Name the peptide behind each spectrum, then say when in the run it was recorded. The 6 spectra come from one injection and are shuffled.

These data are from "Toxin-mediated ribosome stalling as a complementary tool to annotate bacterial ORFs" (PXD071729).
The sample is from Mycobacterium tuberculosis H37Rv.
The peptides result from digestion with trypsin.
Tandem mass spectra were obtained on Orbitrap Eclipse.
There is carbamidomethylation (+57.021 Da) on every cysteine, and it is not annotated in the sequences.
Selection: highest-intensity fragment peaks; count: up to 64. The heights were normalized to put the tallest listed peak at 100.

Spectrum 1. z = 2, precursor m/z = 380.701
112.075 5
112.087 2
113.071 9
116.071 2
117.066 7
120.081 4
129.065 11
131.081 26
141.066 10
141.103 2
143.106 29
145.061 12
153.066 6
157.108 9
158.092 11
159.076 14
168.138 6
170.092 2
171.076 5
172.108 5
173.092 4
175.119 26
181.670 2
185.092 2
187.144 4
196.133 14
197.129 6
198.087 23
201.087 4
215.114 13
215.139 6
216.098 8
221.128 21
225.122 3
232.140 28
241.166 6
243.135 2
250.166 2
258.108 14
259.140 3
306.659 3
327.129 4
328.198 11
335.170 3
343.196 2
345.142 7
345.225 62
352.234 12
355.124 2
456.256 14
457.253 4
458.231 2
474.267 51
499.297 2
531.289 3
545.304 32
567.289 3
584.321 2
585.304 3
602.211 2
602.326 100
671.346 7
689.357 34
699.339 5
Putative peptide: ASGAEIGR [almost certain]
Assignments:
imm R-NH3: 112.087
internal SG-CO: 117.066
internal GA: 129.065
a2: 131.081
b2-H2O: 141.066
internal SG: 145.061
y1-H2O: 157.108
y1-NH3: 158.092
b2: 159.076
internal AE-CO: 173.092
y1: 175.119
b3-H2O: 198.087
internal AE: 201.087
y2-NH3: 215.114
internal EI-CO: 215.139
b3: 216.098
internal EI-H2O: 225.122
y2: 232.140
internal EI: 243.135
internal GAE: 258.108
y3-NH3: 328.198
internal SGAE: 345.142
y3: 345.225
y4-H2O: 456.256
y4: 474.267
y5: 545.304
y6-H2O: 584.321
y6-NH3: 585.304
y6: 602.326
y7-H2O: 671.346
y7: 689.357
Retention time: 109.9 min

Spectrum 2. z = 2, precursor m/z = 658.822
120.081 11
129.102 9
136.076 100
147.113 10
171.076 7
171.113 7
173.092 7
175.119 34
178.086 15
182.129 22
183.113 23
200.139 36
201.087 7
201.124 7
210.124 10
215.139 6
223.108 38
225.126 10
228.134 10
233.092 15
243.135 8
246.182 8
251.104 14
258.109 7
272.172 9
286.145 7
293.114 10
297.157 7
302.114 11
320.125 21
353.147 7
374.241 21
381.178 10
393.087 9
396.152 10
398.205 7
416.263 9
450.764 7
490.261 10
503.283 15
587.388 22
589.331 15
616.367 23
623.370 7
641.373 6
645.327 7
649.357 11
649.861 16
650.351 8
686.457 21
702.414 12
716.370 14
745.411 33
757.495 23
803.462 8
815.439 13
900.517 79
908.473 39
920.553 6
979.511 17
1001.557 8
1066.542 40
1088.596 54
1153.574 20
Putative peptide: YSSAYELEGAVK [almost certain]
Assignments:
y1-H2O: 129.102
imm Y: 136.076
y1: 147.113
a2: 223.108
internal GAV: 228.134
b2-H2O: 233.092
y2: 246.182
b2: 251.104
internal EGA: 258.109
b3-H2O: 320.125
y4: 374.241
y9^2: 490.261
y5: 503.283
y6: 616.367
y7: 745.411
y8: 908.473
y9: 979.511
y10: 1066.542
y11: 1153.574
Retention time: 128.2 min

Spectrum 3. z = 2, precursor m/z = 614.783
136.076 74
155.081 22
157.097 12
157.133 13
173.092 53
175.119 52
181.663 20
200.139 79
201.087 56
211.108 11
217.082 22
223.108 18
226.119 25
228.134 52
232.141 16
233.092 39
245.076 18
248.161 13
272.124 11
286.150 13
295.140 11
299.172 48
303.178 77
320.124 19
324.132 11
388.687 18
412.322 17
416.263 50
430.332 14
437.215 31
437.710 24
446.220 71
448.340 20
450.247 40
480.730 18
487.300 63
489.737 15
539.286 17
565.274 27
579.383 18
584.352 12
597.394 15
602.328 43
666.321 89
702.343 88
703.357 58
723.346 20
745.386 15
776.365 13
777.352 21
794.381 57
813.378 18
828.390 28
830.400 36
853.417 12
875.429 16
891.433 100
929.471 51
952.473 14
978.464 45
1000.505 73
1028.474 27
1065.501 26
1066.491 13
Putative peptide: YSSPQTDFQR [almost certain]
Assignments:
imm Y: 136.076
y1: 175.119
internal TD: 217.082
a2: 223.108
internal PQ: 226.119
b2-H2O: 233.092
internal SSP: 272.124
y2-NH3: 286.150
y2: 303.178
b3-H2O: 320.124
y6-H2O^2: 388.687
y7-H2O^2: 437.215
y7-NH3^2: 437.710
y7^2: 446.220
y3: 450.247
y8-H2O^2: 480.730
y8^2: 489.737
y4: 565.274
y5: 666.321
y6-H2O: 776.365
y6-NH3: 777.352
y6: 794.381
y7: 891.433
y8: 978.464
y9: 1065.501
Likely interfering peptide: NIAVQPTEEAR, charge 2, m/z 614.32; its peaks: b2 228.134, b3 299.172, y6 702.343, y7 830.400, y8 929.471, y9 1000.505
Retention time: 116.1 min

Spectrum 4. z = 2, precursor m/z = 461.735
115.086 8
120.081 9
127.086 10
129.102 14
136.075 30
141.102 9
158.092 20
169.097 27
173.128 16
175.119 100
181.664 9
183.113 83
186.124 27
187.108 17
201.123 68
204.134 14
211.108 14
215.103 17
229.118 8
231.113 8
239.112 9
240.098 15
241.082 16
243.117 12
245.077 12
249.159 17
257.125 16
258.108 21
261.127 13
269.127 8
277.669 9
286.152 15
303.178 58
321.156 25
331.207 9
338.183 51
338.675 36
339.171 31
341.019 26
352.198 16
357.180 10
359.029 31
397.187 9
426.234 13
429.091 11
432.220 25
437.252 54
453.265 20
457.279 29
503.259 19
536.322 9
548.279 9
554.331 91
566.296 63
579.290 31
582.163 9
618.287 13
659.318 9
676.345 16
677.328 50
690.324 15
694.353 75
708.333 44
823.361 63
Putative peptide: EVQEVYR [almost certain]
Assignments:
imm Y: 136.075
y1-NH3: 158.092
y1: 175.119
a2: 201.123
b2-H2O: 211.108
b2: 229.118
internal QE-H2O: 240.098
internal QE: 258.108
y2-NH3: 321.156
y2: 338.183
y5-H2O^2: 338.675
b3-H2O: 339.171
b3: 357.180
y3: 437.252
y4-H2O: 548.279
y4: 566.296
y5-H2O: 676.345
y5-NH3: 677.328
y5: 694.353
Likely interfering peptide: VDEFEQR, charge 2, m/z 461.72; its peaks: b2 215.103, y2 303.178, y3 432.220, y4 579.290, y5 708.333, y6 823.361
Retention time: 118.8 min

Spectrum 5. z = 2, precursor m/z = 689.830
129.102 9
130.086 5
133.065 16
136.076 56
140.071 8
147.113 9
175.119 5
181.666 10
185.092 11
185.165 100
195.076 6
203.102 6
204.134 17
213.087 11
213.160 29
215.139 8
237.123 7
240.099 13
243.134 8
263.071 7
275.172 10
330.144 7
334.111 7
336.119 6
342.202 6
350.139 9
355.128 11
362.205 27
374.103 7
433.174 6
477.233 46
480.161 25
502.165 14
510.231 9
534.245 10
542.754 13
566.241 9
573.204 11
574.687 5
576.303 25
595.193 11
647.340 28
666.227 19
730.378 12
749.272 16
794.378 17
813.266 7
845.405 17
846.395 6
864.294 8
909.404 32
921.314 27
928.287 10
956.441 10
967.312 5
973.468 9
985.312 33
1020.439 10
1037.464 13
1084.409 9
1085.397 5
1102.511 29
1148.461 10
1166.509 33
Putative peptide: VIEQDM(ox)AVDSAGK [almost certain]
Assignments:
y1-H2O: 129.102
y1-NH3: 130.086
y1: 147.113
a2: 185.165
y2: 204.134
b2: 213.160
internal IE-CO: 215.139
internal IE: 243.134
internal DM(ox): 263.071
y3: 275.172
internal DM(ox)A: 334.111
b3: 342.202
y4: 362.205
y5: 477.233
y10-H2O^2: 510.231
y6: 576.303
y7: 647.340
y8-CH4SO: 730.378
y8: 794.378
y9-CH4SO: 845.405
y9: 909.404
y10-CH4SO: 973.468
y10-NH3: 1020.439
y10: 1037.464
y11-CH4SO: 1102.511
y11: 1166.509
Retention time: 104.9 min

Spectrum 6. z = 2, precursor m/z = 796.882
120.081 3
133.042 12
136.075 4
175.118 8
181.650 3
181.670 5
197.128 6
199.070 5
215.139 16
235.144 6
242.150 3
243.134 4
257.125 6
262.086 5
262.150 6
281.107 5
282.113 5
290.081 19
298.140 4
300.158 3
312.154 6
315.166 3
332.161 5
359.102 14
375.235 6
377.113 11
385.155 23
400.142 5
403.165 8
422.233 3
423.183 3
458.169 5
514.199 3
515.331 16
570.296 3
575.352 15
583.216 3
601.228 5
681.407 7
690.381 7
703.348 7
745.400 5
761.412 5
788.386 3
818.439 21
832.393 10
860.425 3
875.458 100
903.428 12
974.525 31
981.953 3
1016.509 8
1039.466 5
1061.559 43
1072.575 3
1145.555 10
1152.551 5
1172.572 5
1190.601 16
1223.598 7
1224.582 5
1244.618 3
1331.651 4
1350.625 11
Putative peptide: EICESVGGADTVLSR [almost certain]
Assignments:
imm C(cam): 133.042
y1: 175.118
a2: 215.139
b2: 243.134
internal CE-CO: 262.086
y2: 262.150
internal CE: 290.081
internal CES-H2O: 359.102
y3: 375.235
internal CES: 377.113
b3-H2O: 385.155
b3: 403.165
b4-H2O: 514.199
y5: 575.352
b5-H2O: 601.228
y6: 690.381
y7: 761.412
y8: 818.439
y9: 875.458
y10: 974.525
y11: 1061.559
y12: 1190.601
y13: 1350.625
Likely interfering peptide: VYSVELAEANASNAR, charge 2, m/z 797.40; its peaks: y7 703.348, y8 832.393, y9 903.428, y10 1016.509, y11 1145.555, y12 1244.618, y13 1331.651
Retention time: 124.5 min